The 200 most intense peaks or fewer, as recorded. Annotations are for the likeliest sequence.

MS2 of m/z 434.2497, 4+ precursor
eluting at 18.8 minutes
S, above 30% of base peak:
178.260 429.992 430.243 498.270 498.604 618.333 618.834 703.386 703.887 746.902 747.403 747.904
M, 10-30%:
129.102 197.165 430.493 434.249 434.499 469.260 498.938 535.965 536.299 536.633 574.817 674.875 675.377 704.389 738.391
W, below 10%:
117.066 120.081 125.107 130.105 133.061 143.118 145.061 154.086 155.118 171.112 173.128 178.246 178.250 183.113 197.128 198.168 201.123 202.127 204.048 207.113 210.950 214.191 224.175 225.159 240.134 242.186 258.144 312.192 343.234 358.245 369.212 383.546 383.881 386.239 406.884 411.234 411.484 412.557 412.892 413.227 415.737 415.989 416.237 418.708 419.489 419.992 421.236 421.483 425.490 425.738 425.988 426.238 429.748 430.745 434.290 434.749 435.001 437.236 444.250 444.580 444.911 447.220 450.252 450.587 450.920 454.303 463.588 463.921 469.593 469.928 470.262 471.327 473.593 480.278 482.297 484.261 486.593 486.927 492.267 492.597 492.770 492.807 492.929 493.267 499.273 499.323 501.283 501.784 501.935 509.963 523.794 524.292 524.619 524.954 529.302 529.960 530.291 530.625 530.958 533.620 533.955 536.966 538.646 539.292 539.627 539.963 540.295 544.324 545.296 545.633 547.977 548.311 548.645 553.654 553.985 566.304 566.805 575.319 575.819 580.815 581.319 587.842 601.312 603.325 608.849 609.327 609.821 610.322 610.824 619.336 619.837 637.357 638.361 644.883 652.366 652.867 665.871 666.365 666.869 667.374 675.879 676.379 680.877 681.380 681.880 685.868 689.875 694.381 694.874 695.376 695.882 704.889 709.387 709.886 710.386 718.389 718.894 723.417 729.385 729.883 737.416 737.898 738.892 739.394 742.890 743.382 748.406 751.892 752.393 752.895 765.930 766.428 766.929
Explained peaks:
y2 +GG 133.06
y5 +KEG 447.22
y6 +R 603.33
y8²⁺ +RN 437.24
y9²⁺ +K 501.28
y10²⁺ +F 574.82
y10³⁺ 383.55
y11²⁺ +S 618.33
y11³⁺ 412.56
y12²⁺ +L 674.88
y12³⁺ 450.25
y13²⁺ +G 703.39
y13³⁺ 469.26
y14²⁺ +S 746.90
y14³⁺ 498.27
y15³⁺ +L 535.97
b2 +KL 242.19
b4 +SG 386.24
b5 +L 499.32
b15³⁺ 553.65
y10-NH3²⁺ 566.30
y11-H2O²⁺ 609.33
y11-NH3²⁺ 609.82
y12-H2O²⁺ 665.87
y12-NH3²⁺ 666.37
y13-H2O²⁺ 694.38
y13-NH3²⁺ 694.87
y14-H2O²⁺ 737.90
y14-NH3²⁺ 738.39
b2-H2O 224.18
b2-NH3 225.16
b3-NH3 312.19
b4-NH3 369.21
b5-NH3 482.30
a2 214.19
a4 358.25
a5 471.33
p-H2O⁴⁺ 429.75
p-NH3⁴⁺ 429.99
p⁴⁺ 434.25
int. SG-CO 117.07
int. GL-CO 143.12
int. SG 145.06
int. GL 171.11
int. LS-CO 173.13
int. LS-H2O 183.11
int. LS 201.12
int. KE-H2O 240.13
int. KE 258.14
imm. F 120.08
int. LS iso1 202.13
y10³⁺ iso1 383.88
y11³⁺ iso1 412.89
y11³⁺ iso2 413.23
p-NH3⁴⁺ iso1 430.24
p-NH3⁴⁺ iso2 430.49
p-NH3⁴⁺ iso3 430.75
p⁴⁺ iso1 434.50
p⁴⁺ iso2 434.75
p⁴⁺ iso3 435.00
y12³⁺ iso1 450.59
y12³⁺ iso2 450.92
y13³⁺ iso1 469.59
y13³⁺ iso2 469.93
y13³⁺ iso3 470.26
y14³⁺ iso1 498.60
y14³⁺ iso2 498.94
y14³⁺ iso3 499.27
y9²⁺ iso1 501.78
y15³⁺ iso1 536.30
y15³⁺ iso2 536.63
y15³⁺ iso3 536.97
b15³⁺ iso1 553.99
y10-NH3²⁺ iso1 566.81
y10²⁺ iso1 575.32
y10²⁺ iso2 575.82
y11-NH3²⁺ iso1 610.32
y11-NH3²⁺ iso2 610.82
y11²⁺ iso1 618.83
y11²⁺ iso2 619.34
y11²⁺ iso3 619.84
y12-NH3²⁺ iso1 666.87
y12-NH3²⁺ iso2 667.37
y12²⁺ iso1 675.38
y12²⁺ iso2 675.88
y12²⁺ iso3 676.38
y13-NH3²⁺ iso1 695.38
y13-NH3²⁺ iso2 695.88
y13²⁺ iso1 703.89
y13²⁺ iso2 704.39
y13²⁺ iso3 704.89
y14-NH3²⁺ iso1 738.89
y14-NH3²⁺ iso2 739.39
y14²⁺ iso1 747.40
y14²⁺ iso2 747.90
y14²⁺ iso3 748.41
Best match: KLSGLSFKRNRKEGGG (confidence 99%)
Chemical formula: C74H128N26O22 | Calculated mass: 1732.9696 Da | Share of listed intensity explained: 81% | Protein match: MARCKS-related protein (MARCKSL1, P49006) | Location: 99-114 | Organism: Homo sapiens | Observed mass: 1732.970 Da

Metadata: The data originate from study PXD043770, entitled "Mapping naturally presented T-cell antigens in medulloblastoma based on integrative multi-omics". The biological source of the sample is Homo sapiens. Conditions of this sample: material: brain tumor tissue; clinical group: medulloblastoma; extract: HLA class II immunoprecipitation (Tü39 and L243). Digestion protocol: none (no protease). Fragmentation by HCD; spectra measured on Orbitrap Fusion Lumos.